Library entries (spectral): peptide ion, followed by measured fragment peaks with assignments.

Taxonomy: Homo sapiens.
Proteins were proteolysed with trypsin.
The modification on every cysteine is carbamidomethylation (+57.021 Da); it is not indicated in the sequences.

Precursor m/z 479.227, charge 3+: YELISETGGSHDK
257.094=12.5
265.118=69.9 "a2"
293.114=67.3 "b2"
312.154=18.8 "internal-ISE-H2O"
330.162=13.5 "internal-ISE"
363.178=21.6
380.145=12.4
399.197=41.2 "y3"
400.209=12.6
404.192=18.1
406.193=18.1 "b3"
406.676=13.5 "y8-H2O++"
407.230=14.0
422.147=17.0
446.182=17.4
450.704=16.1
454.167=36.7
474.255=15.7
477.224=62.0
543.256=15.4 "y5"
600.271=82.9 "y6"
608.261=17.6
628.270=14.8
665.286=70.5
667.274=21.1
673.402=20.3
683.312=29.5 "y7-H2O"
701.322=63.3 "y7"
703.322=20.3
752.321=64.0
753.333=50.7
754.316=17.8
759.410=13.1
791.321=15.4
791.344=23.9
809.343=100.0
813.355=14.5
899.383=19.9 "y9-H2O"
917.394=78.0 "y9"
1030.475=25.2 "y10"
Probability correct: 99%